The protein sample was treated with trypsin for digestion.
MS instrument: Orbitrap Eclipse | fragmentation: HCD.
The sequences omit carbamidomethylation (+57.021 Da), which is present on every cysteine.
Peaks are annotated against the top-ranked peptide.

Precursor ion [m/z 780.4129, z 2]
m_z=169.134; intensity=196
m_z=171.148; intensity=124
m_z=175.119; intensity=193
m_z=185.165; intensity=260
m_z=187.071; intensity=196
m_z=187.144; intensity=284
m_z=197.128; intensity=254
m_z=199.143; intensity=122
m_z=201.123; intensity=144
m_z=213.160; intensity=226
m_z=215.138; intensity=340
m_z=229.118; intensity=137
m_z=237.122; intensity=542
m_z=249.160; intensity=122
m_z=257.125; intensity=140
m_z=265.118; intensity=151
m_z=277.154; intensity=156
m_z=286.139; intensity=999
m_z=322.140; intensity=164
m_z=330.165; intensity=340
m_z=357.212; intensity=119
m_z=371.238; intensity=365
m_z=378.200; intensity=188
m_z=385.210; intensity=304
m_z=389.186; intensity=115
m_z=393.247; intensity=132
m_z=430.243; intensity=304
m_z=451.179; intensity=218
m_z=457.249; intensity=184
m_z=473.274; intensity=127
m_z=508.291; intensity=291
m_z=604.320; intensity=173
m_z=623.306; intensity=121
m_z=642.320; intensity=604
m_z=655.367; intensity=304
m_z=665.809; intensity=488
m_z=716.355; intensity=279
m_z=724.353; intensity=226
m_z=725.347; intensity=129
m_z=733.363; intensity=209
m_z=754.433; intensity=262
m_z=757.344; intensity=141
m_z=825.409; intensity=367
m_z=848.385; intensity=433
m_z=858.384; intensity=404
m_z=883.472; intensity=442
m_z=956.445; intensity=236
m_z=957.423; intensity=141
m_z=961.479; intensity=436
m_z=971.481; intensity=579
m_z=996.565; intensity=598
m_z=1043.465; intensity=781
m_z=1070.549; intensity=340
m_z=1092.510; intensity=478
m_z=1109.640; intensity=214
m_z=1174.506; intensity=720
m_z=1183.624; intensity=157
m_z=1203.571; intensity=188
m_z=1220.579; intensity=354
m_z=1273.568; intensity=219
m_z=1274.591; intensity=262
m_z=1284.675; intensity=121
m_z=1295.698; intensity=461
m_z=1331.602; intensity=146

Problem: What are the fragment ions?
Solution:
| m/z | ion |
|---|---|
| 175.12 | y1 |
| 237.12 | a2 |
| 265.12 | b2 |
| 322.14 | b3 |
| 371.24 | y3 |
| 451.18 | b4 |
| 508.29 | y4 |
| 655.37 | y5 |
| 754.43 | y6 |
| 883.47 | y7 |
| 996.57 | y8 |
| 1109.64 | y9 |
| 1295.70 | y11 |

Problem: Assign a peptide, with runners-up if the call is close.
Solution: TYGEILEVFHPVR
Conf.: 99%
Looks chimeric with: LYTLVLTDPDAPSR [z=2] - b2 277.15, b3 378.20, y6 642.32, y7 757.34, y9 971.48, y10 1070.55, y11 1183.62, y12 1284.68